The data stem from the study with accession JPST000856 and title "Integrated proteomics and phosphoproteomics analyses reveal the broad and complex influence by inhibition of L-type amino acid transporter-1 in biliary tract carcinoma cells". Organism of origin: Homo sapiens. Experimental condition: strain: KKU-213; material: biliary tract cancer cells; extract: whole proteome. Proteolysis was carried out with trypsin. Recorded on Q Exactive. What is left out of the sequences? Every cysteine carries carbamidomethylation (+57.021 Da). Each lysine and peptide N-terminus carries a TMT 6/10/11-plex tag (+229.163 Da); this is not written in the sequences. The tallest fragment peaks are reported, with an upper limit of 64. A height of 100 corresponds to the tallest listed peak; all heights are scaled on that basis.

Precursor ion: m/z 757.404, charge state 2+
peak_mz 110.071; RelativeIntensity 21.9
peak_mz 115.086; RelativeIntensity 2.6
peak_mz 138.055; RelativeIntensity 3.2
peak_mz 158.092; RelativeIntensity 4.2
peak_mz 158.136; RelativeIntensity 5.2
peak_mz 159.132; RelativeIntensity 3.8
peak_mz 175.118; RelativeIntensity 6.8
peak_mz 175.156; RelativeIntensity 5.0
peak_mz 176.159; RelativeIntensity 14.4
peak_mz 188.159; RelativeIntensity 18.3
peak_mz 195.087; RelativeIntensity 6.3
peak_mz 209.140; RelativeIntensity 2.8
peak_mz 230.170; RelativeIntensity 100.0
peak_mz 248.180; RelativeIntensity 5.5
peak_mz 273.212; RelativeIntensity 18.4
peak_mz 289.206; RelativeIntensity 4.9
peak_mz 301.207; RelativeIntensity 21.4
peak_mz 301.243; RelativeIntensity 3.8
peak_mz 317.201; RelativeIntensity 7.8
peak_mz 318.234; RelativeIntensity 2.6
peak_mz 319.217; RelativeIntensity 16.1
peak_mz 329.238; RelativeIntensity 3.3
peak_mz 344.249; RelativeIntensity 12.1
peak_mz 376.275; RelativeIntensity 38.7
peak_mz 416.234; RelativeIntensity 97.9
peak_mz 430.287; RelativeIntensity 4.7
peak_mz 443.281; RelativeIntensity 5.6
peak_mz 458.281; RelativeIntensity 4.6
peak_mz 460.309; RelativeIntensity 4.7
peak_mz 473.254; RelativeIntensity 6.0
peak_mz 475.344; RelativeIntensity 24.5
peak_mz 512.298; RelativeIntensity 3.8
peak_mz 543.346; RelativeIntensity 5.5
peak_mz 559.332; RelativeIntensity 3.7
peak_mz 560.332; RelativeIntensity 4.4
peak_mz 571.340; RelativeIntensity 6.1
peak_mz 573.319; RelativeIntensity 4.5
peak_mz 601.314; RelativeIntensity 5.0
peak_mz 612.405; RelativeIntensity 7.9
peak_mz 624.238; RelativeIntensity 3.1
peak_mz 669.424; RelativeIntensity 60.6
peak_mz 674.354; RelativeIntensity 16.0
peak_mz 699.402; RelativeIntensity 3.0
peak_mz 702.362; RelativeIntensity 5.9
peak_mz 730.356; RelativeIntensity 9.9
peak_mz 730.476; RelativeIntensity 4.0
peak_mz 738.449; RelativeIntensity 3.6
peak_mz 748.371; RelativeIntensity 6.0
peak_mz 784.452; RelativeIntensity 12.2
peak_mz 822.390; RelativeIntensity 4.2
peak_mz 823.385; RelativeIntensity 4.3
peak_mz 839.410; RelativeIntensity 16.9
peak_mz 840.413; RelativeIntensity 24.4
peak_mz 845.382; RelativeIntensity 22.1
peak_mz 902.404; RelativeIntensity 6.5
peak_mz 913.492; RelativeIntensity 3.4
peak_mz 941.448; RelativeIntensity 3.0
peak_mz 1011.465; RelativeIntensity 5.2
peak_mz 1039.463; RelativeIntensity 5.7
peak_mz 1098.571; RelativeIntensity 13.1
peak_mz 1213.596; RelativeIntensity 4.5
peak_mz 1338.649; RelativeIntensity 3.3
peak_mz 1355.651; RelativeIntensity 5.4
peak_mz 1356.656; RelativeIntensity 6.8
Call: AN[Deamidated]GQEN[Deamidated]GHVK, probability 99%
PTMs: deamidation on N2 and deamidation on N6
Elemental formula: C58[13C]8H106N16[15N]2O22
Bond coverage: 9 of 9
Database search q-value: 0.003
Measured neutral mass: 1512.793 Da
Order not shown by the fragments: none
Fragment matches: immonium H 110.071, int GH 195.087, tag ion 230.170, a(1) 273.212, b(1) 301.207, y(1) 376.275, b(2) 416.234, b(3) 473.254, y(2) 475.344, a(4) 573.319, b(4) 601.314, y(3) 612.405, y(4) 669.424, a(5) 702.362, b(5) 730.356, y(5) 784.452, b(6) 845.382, b(7) 902.404, y(6) 913.492, a(8) 1011.465, b(8) 1039.463, y(8) 1098.571, y(9) 1213.596